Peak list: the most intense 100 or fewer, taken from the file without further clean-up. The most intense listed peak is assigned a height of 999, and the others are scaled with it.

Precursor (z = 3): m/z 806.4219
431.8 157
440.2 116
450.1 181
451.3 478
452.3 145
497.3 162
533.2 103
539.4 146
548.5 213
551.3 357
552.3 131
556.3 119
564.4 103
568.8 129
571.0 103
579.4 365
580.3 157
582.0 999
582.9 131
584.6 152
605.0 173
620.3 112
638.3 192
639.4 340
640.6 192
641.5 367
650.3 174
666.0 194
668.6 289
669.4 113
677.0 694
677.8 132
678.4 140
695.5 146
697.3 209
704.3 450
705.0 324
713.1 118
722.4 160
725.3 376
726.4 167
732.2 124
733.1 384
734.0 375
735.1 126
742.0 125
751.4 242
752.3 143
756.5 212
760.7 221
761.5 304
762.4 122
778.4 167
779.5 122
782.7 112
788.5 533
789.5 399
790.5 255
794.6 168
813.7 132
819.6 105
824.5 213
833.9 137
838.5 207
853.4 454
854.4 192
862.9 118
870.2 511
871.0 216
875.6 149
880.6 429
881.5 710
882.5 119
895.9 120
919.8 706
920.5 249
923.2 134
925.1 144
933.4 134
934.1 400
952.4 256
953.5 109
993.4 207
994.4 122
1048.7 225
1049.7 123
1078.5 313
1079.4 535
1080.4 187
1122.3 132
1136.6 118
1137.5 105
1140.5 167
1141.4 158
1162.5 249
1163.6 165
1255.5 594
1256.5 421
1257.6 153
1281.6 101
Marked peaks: y3 (440.2), y4 (539.4), y6 (725.3), y7 (853.4), y8 (952.4), y10 (1162.5), y10^2+ (582.0), y11^2+ (639.4), y12^2+ (713.1), y14^2+ (833.9), y16^2+ (934.1), b2 (551.3), b3 (650.3), b4 (751.4), b6 (993.4), b7 (1140.5), b8 (1255.5), b9^2+ (677.0), b17^2+ (1122.3), y9^2+ or b2-H2O (533.2), b13^2+ or y15-H2O^2+ (875.6), b2 isotope (552.3), y6 isotope (726.4), b4 isotope (752.3), y7 isotope (854.4), y8 isotope (953.5), b6 isotope (994.4), y10 isotope (1163.6), b8 isotope (1256.5)
Shortlist:
1) (tmtpro)-DMVTELFDPLVQGEVQHR (0.99)
Mods: a TMTpro tag on the N-terminus; Calculated monoisotopic mass: 2416.2381 Da; Precursor mass error: +2.4 ppm; Explained intensity: 33%; Source protein: EKC/KEOPS complex subunit GON7 (GON7, Q9BXV9); Location: 42-59; Protein's organism: Homo sapiens; Neutral mass: 2416.244 Da; Residues the ladder does not order: D1-M2, E5-L6, G13-E14, Q16-H17

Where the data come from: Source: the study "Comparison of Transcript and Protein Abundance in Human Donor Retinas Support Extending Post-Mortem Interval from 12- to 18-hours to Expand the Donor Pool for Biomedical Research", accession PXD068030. Source species: Homo sapiens. Conditions of this sample: material: retina (macular punch inferior to fovea); mixed in multiplex: post-mortem interval 12 h and 18 h, 7 donors; fraction: high pH fraction 25% acetonitrile. The protein sample was treated with trypsin for digestion. The mass spectrometer used was Orbitrap Eclipse, with CID as the fragmentation method. Fragments were measured at unit resolution, so match them within 0.5 m/z.